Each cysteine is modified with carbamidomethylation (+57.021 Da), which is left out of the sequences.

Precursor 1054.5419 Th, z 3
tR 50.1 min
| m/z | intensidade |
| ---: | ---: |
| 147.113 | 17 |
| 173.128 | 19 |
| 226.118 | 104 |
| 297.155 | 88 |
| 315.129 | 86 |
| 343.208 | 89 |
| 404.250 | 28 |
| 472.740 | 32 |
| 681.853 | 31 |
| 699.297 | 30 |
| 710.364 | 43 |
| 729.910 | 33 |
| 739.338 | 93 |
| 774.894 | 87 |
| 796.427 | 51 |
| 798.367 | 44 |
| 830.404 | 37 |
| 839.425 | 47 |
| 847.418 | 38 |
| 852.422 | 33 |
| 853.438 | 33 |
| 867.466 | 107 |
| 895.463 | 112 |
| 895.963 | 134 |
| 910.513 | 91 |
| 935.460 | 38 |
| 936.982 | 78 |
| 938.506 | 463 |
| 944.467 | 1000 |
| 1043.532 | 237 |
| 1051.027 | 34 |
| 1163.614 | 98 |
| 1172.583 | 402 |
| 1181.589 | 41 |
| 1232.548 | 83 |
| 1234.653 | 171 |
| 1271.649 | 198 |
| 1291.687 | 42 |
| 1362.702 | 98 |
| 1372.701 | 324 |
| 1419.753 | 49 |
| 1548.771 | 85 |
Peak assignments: y1+ = 147.113, y4+ = 404.250, y8+ = 847.418, y9+ = 944.467, y9++ = 472.740, y10+ = 1043.532, y11+ = 1172.583, y12+ = 1271.649, y13+ = 1372.701, b3+ = 343.208, b8+ = 796.427, b9+ = 867.466, b10+ = 938.506, b12+ = 1163.614, b13+ = 1234.653, b14+ = 1291.687, b15+ = 1362.702, b15++ = 681.853, b16+ = 1419.753, b16++ = 710.364, b17+ = 1548.771, b17++ = 774.894, b19++ = 895.463, y8-NH3+ = 830.404, b20-H2O++ = 936.982, b22-H2O++ = 1051.027, a10+ = 910.513, int(PQ) = 226.118, int(APQ) = 297.155, int(GEQ) = 315.129, b19++ isotope = 895.963
ID: SVRPGAVEAAPQAGAGEQITVEVPAQDESAVK (confidence 0.99)
Modifications: none; Formula: C134H221N39O49; Error: +1.2 ppm; Explained intensity: 90%; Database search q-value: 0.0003; Measured neutral mass: 3160.604 Da; Specificity: one end was not made by the enzyme; Order not fixed by the main ion series: S1-R3, P4-E8, P11-Q12, Q18-I19, A25-E28, S29-V31

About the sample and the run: The peptides come from proteins digested with trypsin. MS/MS on Q Exactive, fragmentation by HCD.